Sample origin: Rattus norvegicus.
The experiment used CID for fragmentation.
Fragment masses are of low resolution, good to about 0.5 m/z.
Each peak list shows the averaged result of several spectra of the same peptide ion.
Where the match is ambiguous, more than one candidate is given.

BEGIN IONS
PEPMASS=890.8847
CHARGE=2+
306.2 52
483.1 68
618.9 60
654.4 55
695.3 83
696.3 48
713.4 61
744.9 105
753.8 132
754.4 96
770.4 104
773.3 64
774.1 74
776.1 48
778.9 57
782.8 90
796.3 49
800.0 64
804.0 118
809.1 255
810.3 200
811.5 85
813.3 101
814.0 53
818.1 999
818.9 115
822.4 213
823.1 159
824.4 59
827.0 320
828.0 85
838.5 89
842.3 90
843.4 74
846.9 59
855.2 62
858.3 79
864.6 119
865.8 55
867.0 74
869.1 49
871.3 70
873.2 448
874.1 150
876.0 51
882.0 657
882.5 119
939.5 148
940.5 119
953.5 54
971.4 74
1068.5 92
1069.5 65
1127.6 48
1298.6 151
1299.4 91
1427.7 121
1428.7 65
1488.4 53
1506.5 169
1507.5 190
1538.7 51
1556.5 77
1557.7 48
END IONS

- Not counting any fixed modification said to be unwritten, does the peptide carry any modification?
  No modifications to list.

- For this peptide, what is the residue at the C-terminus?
  Lysine, K.

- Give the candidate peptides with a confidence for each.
  1. HSEETEEERSYEGAK: 0.99

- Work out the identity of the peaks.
  654.4,y6+
939.5,y8+
1068.5,y9+
1298.6,y11+
1427.7,y12+
1556.5,y13+
778.9,y13++
822.4,y14++
483.1,b4+
713.4,b6+
842.3,b7+
971.4,b8+
1127.6,b9+
1506.5,b12+
753.8,b12++
818.1,b14++
1538.7,y13-H2O+
695.3,b6-H2O+
824.4,b7-H2O+
953.5,b8-H2O+
882.0,precursor-H2O++
696.3,b6-H2O+ isotope
1069.5,y9+ isotope
1299.4,y11+ isotope
1428.7,y12+ isotope
1507.5,b12+ isotope
1557.7,y13+ isotope

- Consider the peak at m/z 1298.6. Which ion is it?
  Identity of m/z 1298.6: y11+ - the last 11 residues (TEEERSYEGAK), charge 1+.

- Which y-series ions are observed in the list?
  y6, y8, y9, y11, y12, y13 and y14.

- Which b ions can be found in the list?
  b4, b6, b7, b8, b9, b12 and b14.

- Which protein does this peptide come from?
  Secretogranin-1 (Chgb, O35314), residues 396 to 410.